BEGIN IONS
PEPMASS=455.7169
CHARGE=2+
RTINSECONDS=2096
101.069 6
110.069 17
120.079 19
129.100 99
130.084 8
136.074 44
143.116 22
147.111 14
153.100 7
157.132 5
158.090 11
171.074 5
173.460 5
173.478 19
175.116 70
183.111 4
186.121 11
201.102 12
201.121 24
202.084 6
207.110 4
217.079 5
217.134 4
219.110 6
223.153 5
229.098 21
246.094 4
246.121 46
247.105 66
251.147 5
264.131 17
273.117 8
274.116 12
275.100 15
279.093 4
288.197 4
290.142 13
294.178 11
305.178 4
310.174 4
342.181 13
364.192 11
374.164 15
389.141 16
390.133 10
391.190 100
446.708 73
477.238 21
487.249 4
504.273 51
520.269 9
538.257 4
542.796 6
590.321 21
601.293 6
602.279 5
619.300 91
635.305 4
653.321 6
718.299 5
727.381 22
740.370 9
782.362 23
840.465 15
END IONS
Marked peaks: y1 (175.12) | y2 (290.14) | y3 (391.19) | y4 (504.27) | y5 (619.30) | y6 (782.36) | y1-NH3 (158.09) | y2-NH3 (273.12) | y3-NH3 (374.16) | y4-NH3 (487.25) | y5-H2O (601.29) | b2-H2O (274.12) | b2-NH3 (275.10) | b3-H2O (389.14) | b6-H2O (718.30) | a1 (101.07) | a2 (264.13) | prec-H2O²⁺ (446.71) | internal TD (217.08) | internal YD (279.09) | imm Y (136.07)
Proposed peptides: {"QYDITDR": 0.99}
PTMs: none
Formula: C38H59N11O15
Calculated monoisotopic mass: 909.4192 Da
Precursor mass error: +0.0 ppm
Intensity explained: 49%
Bonds covered: 6 of 6
Protein match: Methanethiol oxidase (H4Q32_017369, A0ABQ8LWP1)
Location: 298-304
Measured neutral mass: 909.419 Da
Residues the ladder does not order: none

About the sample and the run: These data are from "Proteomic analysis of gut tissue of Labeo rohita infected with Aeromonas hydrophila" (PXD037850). The biological material was derived from Labeo rohita. Sample details: material: intestine tissue; treatment: vehicle (PBS injection); time: 48 hours post infection. Proteins were cut into peptides with trypsin. Spectra were acquired by HCD fragmentation; the instrument was Orbitrap Fusion.